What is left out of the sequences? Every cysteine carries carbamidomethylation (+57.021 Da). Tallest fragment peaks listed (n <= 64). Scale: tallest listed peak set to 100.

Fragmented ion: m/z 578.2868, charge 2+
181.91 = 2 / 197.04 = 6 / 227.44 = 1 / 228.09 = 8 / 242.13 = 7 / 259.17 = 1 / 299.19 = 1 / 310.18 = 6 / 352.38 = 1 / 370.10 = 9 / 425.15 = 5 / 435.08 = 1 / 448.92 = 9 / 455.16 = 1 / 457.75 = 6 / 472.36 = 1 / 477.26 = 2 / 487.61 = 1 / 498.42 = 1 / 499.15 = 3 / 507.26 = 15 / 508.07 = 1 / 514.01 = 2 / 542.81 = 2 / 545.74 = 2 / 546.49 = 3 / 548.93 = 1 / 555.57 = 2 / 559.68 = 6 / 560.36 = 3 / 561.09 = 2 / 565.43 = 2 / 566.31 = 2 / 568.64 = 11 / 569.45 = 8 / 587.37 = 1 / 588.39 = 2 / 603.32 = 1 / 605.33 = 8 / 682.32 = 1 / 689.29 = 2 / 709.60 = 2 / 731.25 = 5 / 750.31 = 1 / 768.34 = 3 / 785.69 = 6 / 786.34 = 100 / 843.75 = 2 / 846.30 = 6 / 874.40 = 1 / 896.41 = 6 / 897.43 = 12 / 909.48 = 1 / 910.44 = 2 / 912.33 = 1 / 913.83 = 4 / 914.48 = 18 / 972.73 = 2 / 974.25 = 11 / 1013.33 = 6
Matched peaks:
  181.91 y1 +Y
  310.18 y2 +K
  425.15 y3 +D
  689.29 y5 +TY
  786.34 y6 +P
  914.48 y7 +Q
  457.75 y7(2+)
  1013.33 y8 +V
  507.26 y8(2+)
  542.81 y9(2+) +A
  242.13 b3 +AAV
  370.10 b4 +Q
  731.25 b7 +PTY
  846.30 b8 +D
  974.25 b9 +K
  768.34 y6-H2O
  896.41 y7-H2O
  897.43 y7-NH3
Call: AAVQPTYDKY
P(correct): 99%
Alternative assignments: -
Modified residues: none
Chemical formula: C53H78N12O17
Monoisotopic mass: 1154.5608 Da
Mass error: -1.5 ppm
Explained intensity: 65%
Cleavages seen: 8 of 9
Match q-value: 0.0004
Protein's organism: Anaerotignum neopropionicum

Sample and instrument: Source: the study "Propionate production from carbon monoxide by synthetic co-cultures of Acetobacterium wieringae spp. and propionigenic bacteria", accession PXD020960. Species listed for the study: Acetobacterium wieringae and Anaerotignum neopropionicum DSM 3847. The sample: strain: Acetobacterium wieringae strain JM + Anaerotignum neopropionicum DSM 3847; material: cell pellet; treatment: carbon monoxide with 20 mM acetate; medium: basal medium with 1 mM formate, 0.1 g/L yeast extract, 20 mM acetate, CO/N2/CO2 (50:30:20) headspace; time: day 15; extract: SDS lysate, in-gel trypsin digest; fraction: gel slice 3. Proteins were subjected to digestion with trypsin. The mass spectrometer used was LTQ Orbitrap, with CID as the fragmentation method. Low-resolution MS/MS; allow 0.5 m/z on fragment masses.